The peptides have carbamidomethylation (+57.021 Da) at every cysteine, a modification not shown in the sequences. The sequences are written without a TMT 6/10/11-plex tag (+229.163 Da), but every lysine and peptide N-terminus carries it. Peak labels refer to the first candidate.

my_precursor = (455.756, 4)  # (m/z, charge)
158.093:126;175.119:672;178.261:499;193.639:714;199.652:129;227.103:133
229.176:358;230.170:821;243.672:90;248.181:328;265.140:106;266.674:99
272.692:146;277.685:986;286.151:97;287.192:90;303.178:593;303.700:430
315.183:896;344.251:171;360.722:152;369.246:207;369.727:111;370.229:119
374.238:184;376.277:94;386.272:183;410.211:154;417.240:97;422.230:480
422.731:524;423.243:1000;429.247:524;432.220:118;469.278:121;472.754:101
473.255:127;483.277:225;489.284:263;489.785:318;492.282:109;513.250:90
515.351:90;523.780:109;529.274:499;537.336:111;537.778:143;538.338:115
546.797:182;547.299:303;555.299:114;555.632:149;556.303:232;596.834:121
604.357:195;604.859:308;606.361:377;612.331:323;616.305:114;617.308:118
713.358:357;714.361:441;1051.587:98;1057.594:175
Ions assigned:
* 175.119 = y1 +R
* 374.238 = y4^2 +SQK
* 489.284 = y6^2 +TE
* 546.797 = y7^2 +D
* 386.272 = b1 +R
* 193.639 = b1^2
* 315.183 = b3^2 +QD
* 422.230 = b5^2 +VD
* 472.754 = b6^2 +T
* 158.093 = y1-17
* 515.351 = y2-17
* 612.331 = b3-17
* 230.170 = cleaved tag
* 489.785 = y6^2 M+1
Ranked matches: {"RQDVDTESQKR": "99%"}
Chemical formula: C69[13C]8H132N22[15N]2O26
Monoisotopic mass: 1818.9954 Da
Explained intensity: 31%
Bonds covered: 7 of 10
Order not fixed by the main ion series: Q2-D3, S8-K10

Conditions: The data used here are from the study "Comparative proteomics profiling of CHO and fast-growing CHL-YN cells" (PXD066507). The sample material stems from Cricetulus griseus. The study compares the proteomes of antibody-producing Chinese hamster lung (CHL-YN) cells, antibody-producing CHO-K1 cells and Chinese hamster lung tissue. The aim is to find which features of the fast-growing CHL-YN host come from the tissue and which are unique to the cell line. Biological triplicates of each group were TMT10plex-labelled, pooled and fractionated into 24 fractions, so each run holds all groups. Proteolytic enzyme: trypsin. The spectra come from Orbitrap Fusion Lumos, and fragmentation was by HCD.